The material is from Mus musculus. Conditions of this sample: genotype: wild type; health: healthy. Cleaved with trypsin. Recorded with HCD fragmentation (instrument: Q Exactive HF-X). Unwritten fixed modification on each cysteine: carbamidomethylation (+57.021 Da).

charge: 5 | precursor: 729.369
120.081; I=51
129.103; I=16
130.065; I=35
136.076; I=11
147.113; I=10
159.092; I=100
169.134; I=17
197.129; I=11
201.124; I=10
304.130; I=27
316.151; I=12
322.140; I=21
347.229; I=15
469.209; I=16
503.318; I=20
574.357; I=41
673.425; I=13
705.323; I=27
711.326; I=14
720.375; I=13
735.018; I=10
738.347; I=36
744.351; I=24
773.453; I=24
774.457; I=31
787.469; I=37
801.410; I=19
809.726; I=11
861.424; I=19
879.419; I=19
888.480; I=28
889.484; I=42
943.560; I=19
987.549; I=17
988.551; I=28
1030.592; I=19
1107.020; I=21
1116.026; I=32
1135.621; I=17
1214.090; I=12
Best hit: LGVHALSCHGW(diox)VLGEHGDSSVPVWSGVNVAGVSLK [very low, 25%]
Neutral mass: 3641.809 Da
Peak identities: 129.103: y1-H2O | 147.113: y1 | 159.092: immonium W | 169.134: int VP-CO | 197.129: int VP | 201.124: int LS | 347.229: y3 | 503.318: y5 | 574.357: y6 | 673.425: y7 | 711.326: b20³⁺ | 744.351: b21³⁺ | 787.469: y8 | 809.726: b23³⁺ | 943.560: y10 | 1030.592: y11 | 1107.020: b21-H2O²⁺ | 1116.026: b21²⁺ | 1214.090: b23²⁺